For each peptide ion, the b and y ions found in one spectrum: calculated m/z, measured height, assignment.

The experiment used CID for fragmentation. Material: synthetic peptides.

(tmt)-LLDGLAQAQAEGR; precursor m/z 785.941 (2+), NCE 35
> m=1000.517;h=1000 y(10)
> m=571.365;h=920 b(3)
> m=1228.628;h=190 y(12)
> m=741.471;h=160 b(5)
> m=1115.544;h=160 y(11)
> m=343.254;h=130 b(1)
> m=830.411;h=130 y(8)
> m=1339.742;h=100 b(11)
> m=456.338;h=90 b(2)
> m=940.567;h=90 b(7)
> m=812.508;h=80 b(6)
> m=759.374;h=70 y(7)
> m=628.387;h=60 b(4)
> m=631.316;h=60 y(6)
> m=1139.662;h=60 b(9)
> m=1011.604;h=50 b(8)
> m=1210.699;h=40 b(10)
> m=232.140;h=30 y(2)
> m=943.496;h=30 y(9)
> m=1396.763;h=30 b(12)
> m=432.220;h=20 y(4)
> m=560.279;h=20 y(5)

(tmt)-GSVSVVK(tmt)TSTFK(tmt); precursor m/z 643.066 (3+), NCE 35
> m=684.437;h=1000 y(8)++
> m=558.363;h=800 b(7)++
> m=727.953;h=600 y(9)++
> m=376.276;h=500 y(1)
> m=776.461;h=500 b(11)++
> m=812.472;h=500 y(5)
> m=585.368;h=400 y(6)++
> m=608.887;h=400 b(8)++
> m=624.392;h=400 y(3)
> m=711.424;h=400 y(4)
> m=523.344;h=300 y(2)
> m=560.324;h=300 b(4)
> m=634.903;h=300 y(7)++
> m=659.393;h=300 b(5)
> m=702.927;h=300 b(10)++
> m=777.487;h=300 y(10)++
> m=473.292;h=200 b(3)
> m=652.403;h=200 b(9)++
> m=758.461;h=200 b(6)
> m=821.003;h=200 y(11)++
> m=374.224;h=100 b(2)

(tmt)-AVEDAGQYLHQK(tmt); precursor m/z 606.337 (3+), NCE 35
> m=504.334;h=1000 y(2)
> m=641.393;h=950 y(3)
> m=644.345;h=780 b(4)
> m=376.276;h=590 y(1)
> m=900.462;h=550 b(7)
> m=587.333;h=520 y(8)++
> m=321.200;h=450 y(3)++
> m=657.338;h=360 b(10)++
> m=721.367;h=320 b(11)++
> m=1176.610;h=320 b(9)
> m=1063.526;h=280 b(8)
> m=754.477;h=230 y(4)
> m=715.382;h=220 b(5)
> m=377.742;h=210 y(4)++
> m=459.274;h=130 y(5)++
> m=772.404;h=120 b(6)
> m=400.276;h=110 b(2)
> m=529.318;h=90 b(3)
> m=758.901;h=90 y(11)++
> m=551.814;h=70 y(7)++
> m=917.541;h=70 y(5)
> m=523.303;h=50 y(6)++
> m=301.207;h=40 b(1)
> m=709.367;h=40 y(10)++
> m=252.671;h=20 y(2)++

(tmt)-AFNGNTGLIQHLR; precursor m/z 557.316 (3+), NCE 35
> m=666.405;h=1000 y(5)
> m=425.262;h=500 y(3)
> m=891.452;h=480 b(7)
> m=836.510;h=420 y(7)
> m=733.383;h=340 b(5)
> m=1004.536;h=290 b(8)
> m=469.283;h=270 y(8)++
> m=748.415;h=270 b(12)++
> m=418.759;h=260 y(7)++
> m=691.873;h=260 b(11)++
> m=333.706;h=240 y(5)++
> m=288.203;h=200 y(2)
> m=779.489;h=200 y(6)
> m=619.340;h=180 b(4)
> m=390.248;h=140 y(6)++
> m=834.431;h=120 b(6)
> m=448.276;h=110 b(2)
> m=175.119;h=90 y(1)
> m=553.320;h=90 y(4)
> m=562.319;h=80 b(3)
> m=937.558;h=80 y(8)
> m=301.207;h=70 b(1)
> m=1117.620;h=60 b(9)
> m=277.164;h=30 y(4)++
> m=526.304;h=30 y(9)++
> m=1245.679;h=30 b(10)
> m=213.135;h=20 y(3)++
> m=611.836;h=20 y(11)++
> m=685.370;h=20 y(12)++

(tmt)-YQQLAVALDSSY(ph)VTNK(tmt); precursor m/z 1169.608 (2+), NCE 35
> m=1107.528;h=1000 y(7)
> m=932.540;h=880 b(6)
> m=1231.688;h=860 b(9)
> m=833.472;h=660 b(5)
> m=1406.677;h=620 y(10)
> m=1003.577;h=520 b(7)
> m=1116.661;h=450 b(8)
> m=762.435;h=390 b(4)
> m=933.464;h=320 y(5)
> m=649.351;h=270 b(3)
> m=1222.555;h=250 y(8)
> m=1335.640;h=240 y(9)
> m=1505.745;h=220 y(11)
> m=1576.782;h=220 y(12)
> m=591.366;h=140 y(3)
> m=521.292;h=120 b(2)
> m=690.435;h=100 y(4)
> m=1020.496;h=100 y(6)
> m=1318.720;h=90 b(10)
> m=1689.866;h=90 y(13)
> m=490.319;h=80 y(2)
> m=1747.851;h=80 b(13)
> m=376.276;h=60 y(1)
> m=393.234;h=50 b(1)
> m=1405.752;h=50 b(11)
> m=1962.941;h=40 b(15)
> m=1945.983;h=30 y(15)
> m=1648.782;h=20 b(12)
> m=1848.898;h=20 b(14)
> m=973.495;h=10 y(15)++

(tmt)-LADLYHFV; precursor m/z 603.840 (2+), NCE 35
> m=545.300;h=1000 b(7)++
> m=432.716;h=500 y(7)++
> m=471.766;h=270 b(6)++
> m=805.466;h=130 b(5)
> m=529.318;h=60 b(3)
> m=343.254;h=40 b(1)
> m=864.425;h=40 y(7)
> m=402.214;h=30 y(3)
> m=678.361;h=30 y(5)
> m=942.525;h=30 b(6)
> m=414.291;h=20 b(2)
> m=642.402;h=20 b(4)
> m=265.155;h=10 y(2)
> m=565.277;h=10 y(4)
> m=793.388;h=10 y(6)

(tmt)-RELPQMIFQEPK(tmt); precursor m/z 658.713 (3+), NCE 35
> m=751.405;h=1000 b(10)++
> m=473.328;h=830 y(2)
> m=686.884;h=460 b(9)++
> m=549.321;h=330 b(7)++
> m=492.779;h=260 b(6)++
> m=877.498;h=220 y(5)
> m=622.855;h=210 b(8)++
> m=730.430;h=180 y(4)
> m=602.371;h=150 y(3)
> m=427.258;h=130 b(5)++
> m=376.276;h=110 y(1)
> m=1097.634;h=90 b(7)
> m=984.550;h=80 b(6)
> m=628.398;h=60 b(3)
> m=853.509;h=50 b(5)
> m=515.314;h=40 b(2)
> m=1244.702;h=40 b(8)
> m=237.168;h=30 y(2)++
> m=990.582;h=30 y(6)
> m=258.161;h=20 b(2)++
> m=314.703;h=20 b(3)++
> m=386.271;h=20 b(1)
> m=673.871;h=20 y(9)++
> m=363.229;h=10 b(4)++
> m=799.932;h=10 b(11)++
> m=1501.803;h=10 b(10)

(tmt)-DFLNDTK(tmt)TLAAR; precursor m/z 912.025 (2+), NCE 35
> m=739.930;h=1000 y(11)++
> m=834.419;h=820 b(5)
> m=989.630;h=590 y(7)
> m=495.319;h=130 y(7)++
> m=824.969;h=130 b(11)++
> m=789.451;h=100 b(10)++
> m=1478.853;h=100 y(11)
> m=345.197;h=90 b(1)
> m=1218.700;h=90 y(9)
> m=605.350;h=70 b(3)
> m=492.266;h=60 b(2)
> m=719.393;h=60 b(4)
> m=753.932;h=50 b(9)++
> m=1104.657;h=50 y(8)
> m=1331.784;h=50 y(10)
> m=1648.931;h=50 b(11)
> m=531.325;h=40 y(5)
> m=888.583;h=40 y(6)
> m=1577.894;h=30 b(10)
> m=552.832;h=20 y(8)++
> m=609.854;h=20 y(9)++
> m=666.396;h=20 y(10)++
> m=697.390;h=20 b(8)++
> m=1292.725;h=20 b(7)
> m=317.193;h=10 y(3)
> m=430.277;h=10 y(4)
> m=935.467;h=10 b(6)
> m=1506.857;h=10 b(9)

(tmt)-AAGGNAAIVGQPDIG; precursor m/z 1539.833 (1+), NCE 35
> m=1139.637;h=1000 b(11)
> m=855.489;h=580 b(8)
> m=954.557;h=560 b(9)
> m=742.405;h=480 b(7)
> m=1351.717;h=370 b(13)
> m=1464.801;h=230 b(14)
> m=671.367;h=220 b(6)
> m=1011.578;h=160 b(10)
> m=600.330;h=150 b(5)
> m=1111.574;h=90 y(12)
> m=486.287;h=10 b(4)

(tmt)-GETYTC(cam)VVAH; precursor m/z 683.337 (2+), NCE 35
> m=1210.598;h=1000 b(9)
> m=1139.560;h=640 b(8)
> m=1040.492;h=480 b(7)
> m=475.724;h=350 y(8)++
> m=941.424;h=250 b(6)
> m=416.234;h=190 b(2)
> m=227.114;h=130 y(2)
> m=585.281;h=100 y(5)
> m=517.282;h=70 b(3)
> m=781.393;h=60 b(5)
> m=326.182;h=50 y(3)
> m=425.251;h=40 y(4)
> m=950.440;h=30 y(8)
> m=849.392;h=20 y(7)
> m=540.245;h=10 y(9)++

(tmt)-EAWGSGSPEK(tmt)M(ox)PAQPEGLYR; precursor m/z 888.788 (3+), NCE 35
> m=734.383;h=1000 y(6)
> m=744.398;h=1000 b(10)++
> m=965.990;h=1000 b(14)++
> m=1030.532;h=1000 y(9)
> m=508.288;h=667 y(4)
> m=817.916;h=667 b(11)++
> m=933.479;h=667 y(8)
> m=1079.038;h=667 b(16)++
> m=862.442;h=333 y(7)
> m=904.436;h=333 b(7)
> m=1025.017;h=333 y(17)++
> m=1118.057;h=333 y(18)++
> m=1130.532;h=333 b(9)
> m=1153.575;h=333 y(19)++

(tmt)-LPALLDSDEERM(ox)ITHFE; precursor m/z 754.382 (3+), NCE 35
> m=915.479;h=1000 b(14)++
> m=864.956;h=759 b(13)++
> m=705.304;h=517 y(11)++
> m=852.539;h=517 b(6)
> m=984.009;h=483 b(15)++
> m=959.946;h=310 y(16)++
> m=624.428;h=241 b(4)
> m=808.414;h=241 b(12)++
> m=1054.598;h=241 b(8)
> m=343.254;h=172 b(1)
> m=432.188;h=172 y(3)
> m=604.274;h=172 y(9)++
> m=295.129;h=138 y(2)
> m=511.344;h=103 b(3)
> m=533.235;h=103 y(4)
> m=734.896;h=103 b(11)++
> m=737.512;h=103 b(5)
> m=539.753;h=69 y(8)++
> m=646.320;h=69 y(5)
> m=661.788;h=69 y(10)++
> m=819.359;h=69 y(13)++
> m=875.901;h=69 y(14)++
> m=1183.641;h=69 b(9)
> m=475.232;h=34 y(7)++
> m=911.420;h=34 y(15)++
> m=939.571;h=34 b(7)
> m=1312.683;h=34 b(10)

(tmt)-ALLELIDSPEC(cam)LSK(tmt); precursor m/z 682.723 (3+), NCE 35
> m=463.308;h=1000 y(2)
> m=376.276;h=830 y(1)
> m=481.763;h=670 y(6)++
> m=1084.645;h=360 b(8)
> m=525.279;h=350 y(7)++
> m=882.586;h=330 b(6)
> m=736.422;h=290 y(4)
> m=576.392;h=240 y(3)
> m=769.502;h=230 b(5)
> m=962.518;h=210 y(6)
> m=639.334;h=200 y(9)++
> m=656.418;h=200 b(4)
> m=997.613;h=190 b(7)
> m=582.792;h=170 y(8)++
> m=368.715;h=70 y(4)++
> m=527.375;h=70 b(3)
> m=1164.577;h=60 y(8)
> m=865.465;h=50 y(5)
> m=1049.550;h=50 y(7)
> m=301.207;h=30 b(1)
> m=414.291;h=30 b(2)
> m=433.236;h=30 y(5)++
> m=1310.740;h=30 b(10)
> m=288.700;h=20 y(3)++
> m=760.397;h=20 y(11)++
> m=816.939;h=20 y(12)++
> m=695.876;h=10 y(10)++

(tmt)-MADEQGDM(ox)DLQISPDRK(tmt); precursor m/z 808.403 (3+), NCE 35
> m=593.361;h=1000 y(8)++
> m=547.275;h=400 b(3)
> m=724.392;h=300 y(10)++
> m=938.967;h=300 y(14)++
> m=976.424;h=300 b(7)
> m=266.692;h=200 y(2)++
> m=781.906;h=200 y(11)++
> m=676.317;h=100 b(4)
> m=744.457;h=100 y(4)
> m=1238.487;h=100 b(9)